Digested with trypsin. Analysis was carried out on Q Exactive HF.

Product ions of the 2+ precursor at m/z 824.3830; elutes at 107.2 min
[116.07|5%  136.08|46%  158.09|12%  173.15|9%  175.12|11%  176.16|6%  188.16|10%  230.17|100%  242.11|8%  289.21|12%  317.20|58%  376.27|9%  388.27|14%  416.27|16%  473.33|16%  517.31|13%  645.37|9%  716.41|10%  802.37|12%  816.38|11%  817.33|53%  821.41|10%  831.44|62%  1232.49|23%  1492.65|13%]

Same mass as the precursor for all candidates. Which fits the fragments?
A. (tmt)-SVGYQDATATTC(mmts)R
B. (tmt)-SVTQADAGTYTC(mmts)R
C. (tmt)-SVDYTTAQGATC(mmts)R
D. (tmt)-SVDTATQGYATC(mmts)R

Final answer: B, (tmt)-SVTQADAGTYTC(mmts)R. Matched b and y ions by option: 4 for A, 9 for B, 4 for C and 4 for D.

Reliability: 99%
Interpreted peaks:
y1	175.12
y7	817.33
y11	1232.49
b1	317.20
b2	416.27
b3	517.31
b4	645.37
b5	716.41
b6	831.44
y1-NH3	158.09
a1	289.21
a2	388.27
immonium Y	136.08
intact tag	230.17